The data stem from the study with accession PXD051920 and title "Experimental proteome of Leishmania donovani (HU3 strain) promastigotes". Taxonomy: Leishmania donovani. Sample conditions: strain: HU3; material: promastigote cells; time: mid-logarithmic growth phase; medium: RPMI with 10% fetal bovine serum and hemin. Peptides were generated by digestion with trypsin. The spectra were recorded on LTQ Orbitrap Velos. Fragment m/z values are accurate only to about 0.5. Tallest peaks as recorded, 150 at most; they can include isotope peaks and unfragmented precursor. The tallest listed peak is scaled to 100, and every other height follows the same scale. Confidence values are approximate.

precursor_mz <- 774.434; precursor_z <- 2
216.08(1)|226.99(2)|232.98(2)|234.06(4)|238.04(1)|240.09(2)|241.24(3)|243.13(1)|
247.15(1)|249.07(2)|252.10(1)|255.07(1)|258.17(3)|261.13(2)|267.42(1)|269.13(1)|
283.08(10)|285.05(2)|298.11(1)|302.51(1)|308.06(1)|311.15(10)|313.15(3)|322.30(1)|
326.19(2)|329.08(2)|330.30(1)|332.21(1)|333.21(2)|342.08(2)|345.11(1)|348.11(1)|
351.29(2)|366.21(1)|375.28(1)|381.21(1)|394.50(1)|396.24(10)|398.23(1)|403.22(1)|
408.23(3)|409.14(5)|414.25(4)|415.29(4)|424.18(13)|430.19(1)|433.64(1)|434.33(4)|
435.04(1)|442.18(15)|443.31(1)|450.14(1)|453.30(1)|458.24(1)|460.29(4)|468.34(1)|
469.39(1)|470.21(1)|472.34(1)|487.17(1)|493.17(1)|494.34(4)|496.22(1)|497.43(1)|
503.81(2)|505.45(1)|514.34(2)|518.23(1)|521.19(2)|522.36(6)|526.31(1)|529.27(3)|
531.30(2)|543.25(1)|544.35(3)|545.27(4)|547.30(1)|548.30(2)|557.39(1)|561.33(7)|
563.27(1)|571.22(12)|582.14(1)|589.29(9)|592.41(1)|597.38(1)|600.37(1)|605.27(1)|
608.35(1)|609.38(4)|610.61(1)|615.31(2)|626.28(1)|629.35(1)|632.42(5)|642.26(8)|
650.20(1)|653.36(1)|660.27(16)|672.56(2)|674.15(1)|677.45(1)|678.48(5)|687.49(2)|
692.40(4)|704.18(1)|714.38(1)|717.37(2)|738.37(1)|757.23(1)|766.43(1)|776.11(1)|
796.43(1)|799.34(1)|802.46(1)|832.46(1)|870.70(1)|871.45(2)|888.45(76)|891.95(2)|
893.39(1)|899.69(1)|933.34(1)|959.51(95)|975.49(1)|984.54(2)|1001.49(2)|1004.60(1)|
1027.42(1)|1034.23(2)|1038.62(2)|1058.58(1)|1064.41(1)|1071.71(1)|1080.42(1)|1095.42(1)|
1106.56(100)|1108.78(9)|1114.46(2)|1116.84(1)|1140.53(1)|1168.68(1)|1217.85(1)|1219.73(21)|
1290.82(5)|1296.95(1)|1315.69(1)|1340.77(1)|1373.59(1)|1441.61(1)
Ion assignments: 234.06 y2 +SK, 434.33 y4 +TV, 678.48 y6 +ML, 396.24 y7^2 +I, 888.45 y8 +P, 959.51 y9 +A, 1106.56 y10 +F, 1219.73 y11 +L, 1290.82 y12 +A, 258.17 b3 +EGA, 442.18 b5 +AL, 589.29 b6 +F, 660.27 b7 +A, 1114.46 b11, 529.27 y5-H2O, 240.09 b3-H2O, 311.15 b4-H2O, 424.18 b5-H2O, 571.22 b6-H2O, 642.26 b7-H2O, 414.25 a5, 561.33 a6, 443.31 b5 13C
Putative IDs:
- EGAALFAPIMLTVSK, probability 99%
Calculated monoisotopic mass: 1546.8429 Da
Explained intensity: 68%
Cleavages seen: 9 of 14